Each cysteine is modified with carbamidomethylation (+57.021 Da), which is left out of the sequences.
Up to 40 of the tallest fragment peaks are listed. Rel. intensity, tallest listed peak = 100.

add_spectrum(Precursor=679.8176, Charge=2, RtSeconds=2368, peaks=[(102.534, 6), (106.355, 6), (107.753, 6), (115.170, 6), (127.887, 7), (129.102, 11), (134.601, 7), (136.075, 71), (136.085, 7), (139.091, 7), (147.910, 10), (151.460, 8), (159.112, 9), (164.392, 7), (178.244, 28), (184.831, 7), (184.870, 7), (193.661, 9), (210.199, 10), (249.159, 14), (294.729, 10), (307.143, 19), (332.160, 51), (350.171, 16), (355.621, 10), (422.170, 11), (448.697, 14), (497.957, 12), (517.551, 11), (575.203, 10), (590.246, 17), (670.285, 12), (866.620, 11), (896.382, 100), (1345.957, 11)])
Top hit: VSYIPEFTDCK - 0.99
PTMs: only the fixed ones; Calculated mass: 1357.6224 Da; Precursor error: -1.3 ppm; Cleavages seen: 5 of 10; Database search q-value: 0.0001
Annotation: {"129.102": "y1-H2O", "136.075": "imm. Y", "159.112": "a2", "307.143": "y2", "332.160": "b3-H2O", "350.171": "b3", "422.170": "y3", "448.697": "y7²⁺", "590.246": "int(PEFTD)", "670.285": "y5", "896.382": "y7"}

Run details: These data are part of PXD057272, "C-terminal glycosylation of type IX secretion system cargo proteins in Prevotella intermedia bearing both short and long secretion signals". Species sampled: Prevotella intermedia ATCC 25611 = DSM 20706. The sample: strain: ATCC 25611; medium: brain-heart infusion and tryptic soy broth with hemin, vitamin K and cysteine; time: 24 h growth. Cleavage enzyme: trypsin. Tandem mass spectra were obtained on Orbitrap Fusion Lumos.